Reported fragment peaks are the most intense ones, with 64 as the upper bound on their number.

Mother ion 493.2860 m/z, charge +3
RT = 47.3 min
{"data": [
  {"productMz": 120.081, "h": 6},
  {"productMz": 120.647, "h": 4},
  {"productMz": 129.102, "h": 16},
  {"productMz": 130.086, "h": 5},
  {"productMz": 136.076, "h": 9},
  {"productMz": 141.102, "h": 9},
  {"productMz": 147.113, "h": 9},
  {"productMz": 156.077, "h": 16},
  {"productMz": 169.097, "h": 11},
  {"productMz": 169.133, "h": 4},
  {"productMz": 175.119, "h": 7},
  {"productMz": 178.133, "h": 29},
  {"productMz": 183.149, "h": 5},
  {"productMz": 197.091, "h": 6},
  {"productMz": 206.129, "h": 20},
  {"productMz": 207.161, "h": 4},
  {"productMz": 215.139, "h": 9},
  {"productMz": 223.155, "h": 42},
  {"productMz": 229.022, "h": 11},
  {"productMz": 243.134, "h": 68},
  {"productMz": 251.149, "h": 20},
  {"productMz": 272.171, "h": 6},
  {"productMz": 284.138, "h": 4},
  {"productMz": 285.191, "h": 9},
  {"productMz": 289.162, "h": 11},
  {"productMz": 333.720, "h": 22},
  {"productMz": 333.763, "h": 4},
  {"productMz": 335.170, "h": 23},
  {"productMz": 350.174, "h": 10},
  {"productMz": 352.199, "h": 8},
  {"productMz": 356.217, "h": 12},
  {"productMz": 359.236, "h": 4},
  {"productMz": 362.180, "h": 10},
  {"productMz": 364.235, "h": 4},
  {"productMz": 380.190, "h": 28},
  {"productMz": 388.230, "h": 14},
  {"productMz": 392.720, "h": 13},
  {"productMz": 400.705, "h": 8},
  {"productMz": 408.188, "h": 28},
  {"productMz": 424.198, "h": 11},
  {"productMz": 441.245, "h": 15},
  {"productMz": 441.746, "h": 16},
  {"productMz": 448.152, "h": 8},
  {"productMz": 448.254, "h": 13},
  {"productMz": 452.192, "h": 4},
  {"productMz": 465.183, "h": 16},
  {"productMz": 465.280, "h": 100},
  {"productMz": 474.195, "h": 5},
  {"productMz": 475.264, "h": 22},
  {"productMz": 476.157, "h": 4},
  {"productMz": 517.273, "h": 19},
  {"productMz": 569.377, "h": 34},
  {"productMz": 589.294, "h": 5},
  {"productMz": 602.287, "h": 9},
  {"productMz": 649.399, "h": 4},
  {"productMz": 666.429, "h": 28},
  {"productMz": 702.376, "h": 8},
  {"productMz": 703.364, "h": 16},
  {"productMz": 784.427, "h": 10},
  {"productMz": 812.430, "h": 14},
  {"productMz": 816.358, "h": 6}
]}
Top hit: SDRDKPLPPLLAR
Estimated confidence: firm
Modified residues: none
Chemical formula: C65H112N20O19
Mass error: -3.4 ppm
Matched intensity: 17%
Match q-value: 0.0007
Measured neutral mass: 1476.836 Da
Residues the ladder does not order: S1-D4, P9-L10, L11-A12
Identified fragments:
mz,ion
569.377,y5
666.429,y6
333.720,y6++
812.430,b7
350.174,b6++
784.427,a7
285.191,y5++
602.287,b5
175.119,y1
474.195,b4
359.236,y3
649.399,y6-NH3

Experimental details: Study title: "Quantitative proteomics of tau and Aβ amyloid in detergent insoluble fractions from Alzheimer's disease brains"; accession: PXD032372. In terms of species, the sample is from Homo sapiens. Recorded for this sample: material: frontal cortex; clinical group: Alzheimer's disease. Proteolytic enzyme: trypsin. These are HCD spectra acquired on Orbitrap Eclipse.